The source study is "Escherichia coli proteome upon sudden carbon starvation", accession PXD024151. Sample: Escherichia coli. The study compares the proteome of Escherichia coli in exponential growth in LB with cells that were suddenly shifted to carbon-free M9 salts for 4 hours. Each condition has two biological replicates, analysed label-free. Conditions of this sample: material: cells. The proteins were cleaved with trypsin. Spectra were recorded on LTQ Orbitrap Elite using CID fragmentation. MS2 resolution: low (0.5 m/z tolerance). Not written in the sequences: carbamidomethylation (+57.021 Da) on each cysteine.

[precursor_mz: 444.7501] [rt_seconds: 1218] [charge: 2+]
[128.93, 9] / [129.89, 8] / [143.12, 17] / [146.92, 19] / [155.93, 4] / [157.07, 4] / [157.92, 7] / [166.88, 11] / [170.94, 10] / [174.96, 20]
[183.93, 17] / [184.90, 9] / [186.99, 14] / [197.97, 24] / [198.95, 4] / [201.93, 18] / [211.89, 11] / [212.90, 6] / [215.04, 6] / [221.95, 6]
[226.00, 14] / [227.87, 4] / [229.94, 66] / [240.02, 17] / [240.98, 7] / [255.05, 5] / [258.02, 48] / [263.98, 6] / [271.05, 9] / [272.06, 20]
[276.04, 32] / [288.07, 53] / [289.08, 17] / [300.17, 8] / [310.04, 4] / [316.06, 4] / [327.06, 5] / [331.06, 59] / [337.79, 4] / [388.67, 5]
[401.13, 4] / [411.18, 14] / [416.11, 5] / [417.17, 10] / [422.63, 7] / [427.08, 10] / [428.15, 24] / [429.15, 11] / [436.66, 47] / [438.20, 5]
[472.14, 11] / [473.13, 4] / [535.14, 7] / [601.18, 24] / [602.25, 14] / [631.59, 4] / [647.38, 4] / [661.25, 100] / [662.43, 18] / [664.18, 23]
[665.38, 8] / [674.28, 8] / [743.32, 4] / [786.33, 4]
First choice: TRVDELR
Reliability: 90%
Modifications: none | Precursor error: +3.6 ppm | Source protein: Putative cation/proton antiporter YbaL (ybaL, P39830) | Location: 451-457 | Order taken from the database: T1-R2, V3-D4
Labelled peaks:
- 174.96: y1 +R
- 288.07: y2 +L
- 417.17: y3 +E
- 316.06: y5 2+ +VD
- 258.02: b2 +TR
- 472.14: b4 +VD
- 601.18: b5 +E
- 157.07: y1-H2O
- 157.92: y1-NH3
- 271.05: y2-NH3
- 240.02: b2-H2O
- 229.94: a2
- 436.66: p-NH3 2+
- 473.13: b4 iso1